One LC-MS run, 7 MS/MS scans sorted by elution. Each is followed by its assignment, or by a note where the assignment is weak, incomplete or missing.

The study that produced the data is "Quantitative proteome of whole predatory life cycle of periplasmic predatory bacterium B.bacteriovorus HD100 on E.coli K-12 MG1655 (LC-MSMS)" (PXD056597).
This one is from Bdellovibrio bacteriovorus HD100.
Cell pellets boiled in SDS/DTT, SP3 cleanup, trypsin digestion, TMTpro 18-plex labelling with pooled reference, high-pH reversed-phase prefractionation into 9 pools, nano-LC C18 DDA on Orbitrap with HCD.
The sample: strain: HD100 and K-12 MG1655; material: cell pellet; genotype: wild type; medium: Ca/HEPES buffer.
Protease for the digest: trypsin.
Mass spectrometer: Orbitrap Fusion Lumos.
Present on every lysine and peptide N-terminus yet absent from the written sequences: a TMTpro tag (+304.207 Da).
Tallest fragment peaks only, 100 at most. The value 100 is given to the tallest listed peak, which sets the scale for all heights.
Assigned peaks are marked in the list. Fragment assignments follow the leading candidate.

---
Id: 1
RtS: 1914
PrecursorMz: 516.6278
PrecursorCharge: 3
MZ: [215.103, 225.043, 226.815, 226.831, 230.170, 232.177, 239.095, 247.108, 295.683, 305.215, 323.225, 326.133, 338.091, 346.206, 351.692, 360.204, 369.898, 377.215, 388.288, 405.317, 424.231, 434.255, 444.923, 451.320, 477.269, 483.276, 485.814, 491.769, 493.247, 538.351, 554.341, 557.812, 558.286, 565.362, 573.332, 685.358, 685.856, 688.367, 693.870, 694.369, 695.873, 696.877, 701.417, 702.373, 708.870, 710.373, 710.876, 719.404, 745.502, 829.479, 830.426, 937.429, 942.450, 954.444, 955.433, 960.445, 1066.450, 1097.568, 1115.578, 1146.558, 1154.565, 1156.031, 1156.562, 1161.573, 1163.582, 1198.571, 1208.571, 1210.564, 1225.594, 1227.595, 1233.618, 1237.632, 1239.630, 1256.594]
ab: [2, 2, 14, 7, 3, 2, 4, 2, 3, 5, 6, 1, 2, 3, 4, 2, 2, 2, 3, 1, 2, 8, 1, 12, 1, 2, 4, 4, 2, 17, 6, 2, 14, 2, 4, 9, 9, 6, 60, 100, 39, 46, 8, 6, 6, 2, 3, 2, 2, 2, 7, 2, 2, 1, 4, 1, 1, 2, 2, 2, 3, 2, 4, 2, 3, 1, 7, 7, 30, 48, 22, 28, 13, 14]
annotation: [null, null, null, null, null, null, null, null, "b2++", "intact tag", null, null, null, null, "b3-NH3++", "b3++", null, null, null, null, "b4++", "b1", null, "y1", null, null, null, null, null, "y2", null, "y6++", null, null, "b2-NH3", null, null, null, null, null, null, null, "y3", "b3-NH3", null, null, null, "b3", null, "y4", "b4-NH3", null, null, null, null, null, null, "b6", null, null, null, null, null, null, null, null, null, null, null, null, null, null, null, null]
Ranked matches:
1) EREQYSK (prob. 0.90)
Share of listed intensity explained: 13%
Stretches of unproven order: none

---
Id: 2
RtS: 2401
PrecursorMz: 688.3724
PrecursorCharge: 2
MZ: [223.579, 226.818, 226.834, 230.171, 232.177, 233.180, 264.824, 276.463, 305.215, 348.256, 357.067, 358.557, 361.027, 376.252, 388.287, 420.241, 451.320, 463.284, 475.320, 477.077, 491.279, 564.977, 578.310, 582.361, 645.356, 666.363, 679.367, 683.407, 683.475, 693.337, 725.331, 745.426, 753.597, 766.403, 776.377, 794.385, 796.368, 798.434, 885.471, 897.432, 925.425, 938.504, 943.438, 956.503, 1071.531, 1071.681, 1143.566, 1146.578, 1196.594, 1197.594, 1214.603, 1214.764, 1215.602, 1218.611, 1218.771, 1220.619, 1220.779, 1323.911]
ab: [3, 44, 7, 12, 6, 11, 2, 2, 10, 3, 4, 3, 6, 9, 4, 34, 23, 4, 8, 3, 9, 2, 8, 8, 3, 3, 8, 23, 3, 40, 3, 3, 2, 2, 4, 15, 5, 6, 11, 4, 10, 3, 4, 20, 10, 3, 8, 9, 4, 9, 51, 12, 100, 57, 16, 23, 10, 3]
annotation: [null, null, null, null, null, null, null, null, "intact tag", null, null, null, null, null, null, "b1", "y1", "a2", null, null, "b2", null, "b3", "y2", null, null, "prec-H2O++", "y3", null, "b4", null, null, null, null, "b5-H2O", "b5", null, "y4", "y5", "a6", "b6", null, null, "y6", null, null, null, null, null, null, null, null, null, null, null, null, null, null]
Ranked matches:
1) DASDTMK (prob. 0.99)
Share of listed intensity explained: 33%
Stretches of unproven order: none

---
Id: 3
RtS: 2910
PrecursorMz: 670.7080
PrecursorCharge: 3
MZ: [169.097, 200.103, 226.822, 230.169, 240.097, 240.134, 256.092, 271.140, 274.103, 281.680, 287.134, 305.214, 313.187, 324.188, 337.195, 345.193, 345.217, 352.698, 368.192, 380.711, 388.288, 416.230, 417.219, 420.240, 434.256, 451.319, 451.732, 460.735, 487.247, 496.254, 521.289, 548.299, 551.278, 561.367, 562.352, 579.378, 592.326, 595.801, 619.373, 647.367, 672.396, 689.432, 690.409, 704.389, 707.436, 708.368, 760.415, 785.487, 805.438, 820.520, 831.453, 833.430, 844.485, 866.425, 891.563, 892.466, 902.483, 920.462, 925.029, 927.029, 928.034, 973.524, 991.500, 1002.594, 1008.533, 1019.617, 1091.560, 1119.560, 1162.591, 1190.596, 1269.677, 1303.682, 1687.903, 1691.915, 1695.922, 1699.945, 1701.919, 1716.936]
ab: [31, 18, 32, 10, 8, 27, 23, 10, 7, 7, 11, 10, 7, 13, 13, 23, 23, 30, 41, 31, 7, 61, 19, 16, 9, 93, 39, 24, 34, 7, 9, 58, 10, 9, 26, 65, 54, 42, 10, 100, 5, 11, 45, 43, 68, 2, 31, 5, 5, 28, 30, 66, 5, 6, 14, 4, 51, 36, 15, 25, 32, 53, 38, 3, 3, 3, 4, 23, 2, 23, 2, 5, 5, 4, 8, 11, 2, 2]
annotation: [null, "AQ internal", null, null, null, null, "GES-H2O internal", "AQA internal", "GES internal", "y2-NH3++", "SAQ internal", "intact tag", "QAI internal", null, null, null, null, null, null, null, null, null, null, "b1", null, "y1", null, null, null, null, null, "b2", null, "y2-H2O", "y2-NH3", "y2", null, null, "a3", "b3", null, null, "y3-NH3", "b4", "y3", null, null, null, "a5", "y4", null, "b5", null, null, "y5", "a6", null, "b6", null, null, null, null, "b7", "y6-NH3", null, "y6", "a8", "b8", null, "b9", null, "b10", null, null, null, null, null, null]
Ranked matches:
1) DQVGESAQAIQQK (prob. 0.60)
2) DQVGESAQALQQK (prob. 0.35)
Mass alone cannot separate the I and L versions.

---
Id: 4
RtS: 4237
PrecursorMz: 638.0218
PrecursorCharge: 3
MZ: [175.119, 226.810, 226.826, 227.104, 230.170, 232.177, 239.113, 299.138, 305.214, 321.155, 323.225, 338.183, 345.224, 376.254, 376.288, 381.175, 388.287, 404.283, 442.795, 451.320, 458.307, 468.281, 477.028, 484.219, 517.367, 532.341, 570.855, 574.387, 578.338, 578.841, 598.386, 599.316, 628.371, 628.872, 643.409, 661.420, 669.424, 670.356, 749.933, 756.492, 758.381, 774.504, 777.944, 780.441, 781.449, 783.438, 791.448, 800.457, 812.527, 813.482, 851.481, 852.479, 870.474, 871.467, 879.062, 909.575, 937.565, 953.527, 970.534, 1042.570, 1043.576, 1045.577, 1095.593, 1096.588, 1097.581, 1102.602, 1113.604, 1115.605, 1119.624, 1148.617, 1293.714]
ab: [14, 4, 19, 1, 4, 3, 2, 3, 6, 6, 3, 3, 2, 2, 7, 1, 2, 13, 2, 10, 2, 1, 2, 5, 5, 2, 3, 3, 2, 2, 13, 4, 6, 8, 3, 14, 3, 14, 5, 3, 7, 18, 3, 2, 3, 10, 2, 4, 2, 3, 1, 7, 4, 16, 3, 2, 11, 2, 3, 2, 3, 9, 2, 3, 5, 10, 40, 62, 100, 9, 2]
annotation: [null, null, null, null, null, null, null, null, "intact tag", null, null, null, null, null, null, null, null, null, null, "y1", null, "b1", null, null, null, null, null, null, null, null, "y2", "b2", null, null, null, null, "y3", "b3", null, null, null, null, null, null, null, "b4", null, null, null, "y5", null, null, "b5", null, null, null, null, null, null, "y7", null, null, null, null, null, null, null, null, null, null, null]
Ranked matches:
1) YMALSTQGSAFK (prob. 0.90)
Share of listed intensity explained: 13%
Stretches of unproven order: T6-Q7, G8-S9

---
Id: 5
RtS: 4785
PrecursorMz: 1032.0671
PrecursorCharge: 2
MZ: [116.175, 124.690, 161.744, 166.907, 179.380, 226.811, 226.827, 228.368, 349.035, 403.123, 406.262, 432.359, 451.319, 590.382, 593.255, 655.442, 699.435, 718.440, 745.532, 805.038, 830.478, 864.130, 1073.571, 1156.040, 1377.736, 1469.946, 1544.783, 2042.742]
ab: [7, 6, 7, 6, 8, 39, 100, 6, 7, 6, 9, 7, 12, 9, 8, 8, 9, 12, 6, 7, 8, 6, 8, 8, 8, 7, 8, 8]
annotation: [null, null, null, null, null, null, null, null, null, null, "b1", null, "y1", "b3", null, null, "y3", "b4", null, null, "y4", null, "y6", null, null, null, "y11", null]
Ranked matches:
1) TLAQTGNGWMTFK (prob. 0.99)
Share of listed intensity explained: 22%
Stretches of unproven order: T5-N7, G8-W9, T11-F12

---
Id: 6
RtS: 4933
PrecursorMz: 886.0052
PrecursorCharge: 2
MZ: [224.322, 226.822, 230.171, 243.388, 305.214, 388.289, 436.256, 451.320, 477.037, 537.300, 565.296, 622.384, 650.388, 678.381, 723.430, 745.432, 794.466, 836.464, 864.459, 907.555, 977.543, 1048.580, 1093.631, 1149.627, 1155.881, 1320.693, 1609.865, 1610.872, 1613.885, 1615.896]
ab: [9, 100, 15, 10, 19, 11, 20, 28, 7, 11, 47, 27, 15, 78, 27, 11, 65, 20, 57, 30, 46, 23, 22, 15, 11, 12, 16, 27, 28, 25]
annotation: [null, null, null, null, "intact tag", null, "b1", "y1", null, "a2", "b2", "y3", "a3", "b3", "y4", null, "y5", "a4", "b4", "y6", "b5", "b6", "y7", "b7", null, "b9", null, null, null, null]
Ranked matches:
1) MELWIATGNK (prob. 0.99)
Share of listed intensity explained: 67%
Stretches of unproven order: G8-N9

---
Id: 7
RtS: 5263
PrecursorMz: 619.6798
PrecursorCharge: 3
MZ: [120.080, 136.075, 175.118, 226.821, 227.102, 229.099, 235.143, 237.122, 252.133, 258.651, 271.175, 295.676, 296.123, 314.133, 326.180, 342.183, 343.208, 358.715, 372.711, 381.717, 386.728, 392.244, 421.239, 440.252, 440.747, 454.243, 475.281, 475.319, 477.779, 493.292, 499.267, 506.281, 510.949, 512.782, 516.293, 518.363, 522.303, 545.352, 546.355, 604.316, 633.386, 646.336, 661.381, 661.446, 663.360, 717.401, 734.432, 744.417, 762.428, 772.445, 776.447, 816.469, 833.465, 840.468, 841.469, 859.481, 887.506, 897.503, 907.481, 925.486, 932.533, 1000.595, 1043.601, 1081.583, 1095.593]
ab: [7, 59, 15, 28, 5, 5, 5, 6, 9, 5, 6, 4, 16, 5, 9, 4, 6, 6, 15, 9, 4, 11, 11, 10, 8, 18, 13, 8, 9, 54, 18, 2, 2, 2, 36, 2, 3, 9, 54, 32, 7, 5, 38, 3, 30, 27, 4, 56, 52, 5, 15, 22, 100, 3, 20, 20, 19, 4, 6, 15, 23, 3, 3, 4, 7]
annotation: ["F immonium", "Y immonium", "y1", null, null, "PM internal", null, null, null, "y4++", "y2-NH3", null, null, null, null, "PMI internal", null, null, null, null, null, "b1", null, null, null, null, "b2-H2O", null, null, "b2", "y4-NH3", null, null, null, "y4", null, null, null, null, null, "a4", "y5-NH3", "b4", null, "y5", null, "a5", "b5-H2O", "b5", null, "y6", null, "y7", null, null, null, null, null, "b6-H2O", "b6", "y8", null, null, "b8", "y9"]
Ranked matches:
1) STPATYVGLFPMIR (prob. 0.99)
Share of listed intensity explained: 58%
Stretches of unproven order: P3-A4, P11-I13